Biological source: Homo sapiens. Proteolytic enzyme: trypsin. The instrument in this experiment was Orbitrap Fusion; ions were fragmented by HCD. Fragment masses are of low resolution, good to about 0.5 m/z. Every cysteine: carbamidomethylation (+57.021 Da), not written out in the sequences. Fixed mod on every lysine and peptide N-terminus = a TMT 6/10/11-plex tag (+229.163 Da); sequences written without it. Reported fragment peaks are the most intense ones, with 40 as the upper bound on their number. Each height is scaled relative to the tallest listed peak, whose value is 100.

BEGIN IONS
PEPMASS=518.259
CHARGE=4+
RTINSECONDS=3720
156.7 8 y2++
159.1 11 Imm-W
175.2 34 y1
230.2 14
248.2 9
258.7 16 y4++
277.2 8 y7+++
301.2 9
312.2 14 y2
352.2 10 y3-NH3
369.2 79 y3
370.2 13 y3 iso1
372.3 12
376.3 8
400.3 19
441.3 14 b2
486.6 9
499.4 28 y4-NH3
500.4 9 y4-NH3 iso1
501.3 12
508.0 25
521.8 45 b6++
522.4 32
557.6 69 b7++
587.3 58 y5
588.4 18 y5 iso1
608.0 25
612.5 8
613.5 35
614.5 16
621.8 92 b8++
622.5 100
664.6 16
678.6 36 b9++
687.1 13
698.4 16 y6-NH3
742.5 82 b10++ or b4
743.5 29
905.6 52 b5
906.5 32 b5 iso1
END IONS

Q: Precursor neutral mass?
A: Neutral mass = 4 × (m/z − 1.00728) = 2069.007 Da.

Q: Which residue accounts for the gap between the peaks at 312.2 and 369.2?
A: They sit 57.0 apart, and that matches glycine (G) (residue mass 57.0).

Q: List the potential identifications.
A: PNWDYHAEIQAFGHR (prob. 0.99)

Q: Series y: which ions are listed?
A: y1, y2, y3, y4, y5 and y7.

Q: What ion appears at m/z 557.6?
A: The ion b7++ accounts for m/z 557.6: the first 7 residues (PNWDYHA), charge 2+.